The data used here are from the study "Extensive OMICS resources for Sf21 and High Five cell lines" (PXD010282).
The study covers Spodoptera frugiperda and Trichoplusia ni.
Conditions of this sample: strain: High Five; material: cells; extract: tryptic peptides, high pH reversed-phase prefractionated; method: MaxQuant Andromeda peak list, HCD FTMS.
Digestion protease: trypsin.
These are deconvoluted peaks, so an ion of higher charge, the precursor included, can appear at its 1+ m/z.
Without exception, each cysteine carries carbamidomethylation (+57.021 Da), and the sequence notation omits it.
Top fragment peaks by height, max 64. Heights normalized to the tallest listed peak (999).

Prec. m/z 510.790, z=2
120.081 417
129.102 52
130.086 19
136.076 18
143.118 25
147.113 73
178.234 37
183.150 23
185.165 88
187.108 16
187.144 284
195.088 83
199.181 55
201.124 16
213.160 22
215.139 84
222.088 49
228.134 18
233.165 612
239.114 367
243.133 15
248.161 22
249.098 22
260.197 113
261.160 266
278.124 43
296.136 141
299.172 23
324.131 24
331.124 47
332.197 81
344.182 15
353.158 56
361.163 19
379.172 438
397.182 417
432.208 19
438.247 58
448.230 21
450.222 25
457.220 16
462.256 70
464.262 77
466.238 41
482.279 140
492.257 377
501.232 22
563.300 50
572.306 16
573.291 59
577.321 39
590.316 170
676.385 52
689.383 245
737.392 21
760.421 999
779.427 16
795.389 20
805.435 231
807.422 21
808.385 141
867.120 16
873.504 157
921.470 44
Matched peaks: y1 +K = 147.113, y2 +L = 260.197, y4 +SD = 462.256, y5 +Q = 590.316, y6 +V = 689.383, y7 +A = 760.421, y8 +L = 873.504, b2 +FL = 261.160, b3 +A = 332.197, y1-H2O = 129.102, y1-NH3 = 130.086, y5-H2O = 572.306, y5-NH3 = 573.291, a2 = 233.165, internal-VQ = 228.134, internal-AVQ = 299.172, internal-QSD = 331.124, Imm-F = 120.081
Peptide call: FLAVQSDLK, very strong, 99%
Mods: none
Calculated monoisotopic mass: 1019.5651 Da
Intensity explained: 47%
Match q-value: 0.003
Order not shown by the fragments: S6-D7